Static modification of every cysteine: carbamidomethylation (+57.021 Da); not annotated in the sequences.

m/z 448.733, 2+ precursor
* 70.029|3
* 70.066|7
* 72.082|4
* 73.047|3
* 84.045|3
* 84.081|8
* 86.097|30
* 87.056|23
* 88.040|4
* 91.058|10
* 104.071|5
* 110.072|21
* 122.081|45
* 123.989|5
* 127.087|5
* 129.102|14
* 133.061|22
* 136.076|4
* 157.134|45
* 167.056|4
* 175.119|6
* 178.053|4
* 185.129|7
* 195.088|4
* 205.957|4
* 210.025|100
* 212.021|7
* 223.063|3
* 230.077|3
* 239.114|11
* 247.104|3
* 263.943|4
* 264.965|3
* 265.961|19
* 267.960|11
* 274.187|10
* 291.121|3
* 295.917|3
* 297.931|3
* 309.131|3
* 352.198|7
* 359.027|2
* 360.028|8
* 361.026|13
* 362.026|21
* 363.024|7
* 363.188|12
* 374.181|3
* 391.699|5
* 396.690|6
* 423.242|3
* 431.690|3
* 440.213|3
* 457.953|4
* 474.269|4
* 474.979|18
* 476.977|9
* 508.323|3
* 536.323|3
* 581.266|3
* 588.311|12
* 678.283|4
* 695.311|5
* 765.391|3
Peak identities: y1 +N 133.061, y2 +N 247.104, b2 +AI 185.129, b4 +TH 423.242, b5 +L 536.323, y2-NH3 230.077, y6-NH3 695.311, a2 157.134, a5 508.323, prec-NH3 2+ 440.213, int(ITH) 352.198, immonium L/I 86.097, immonium N 87.056, immonium H 110.072
Candidates, best first:
  AITHLNNN 0.65
Observed mass: 895.451 Da

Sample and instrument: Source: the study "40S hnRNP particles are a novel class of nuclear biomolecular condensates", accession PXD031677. The specimen is from Homo sapiens. Digestion protease: trypsin.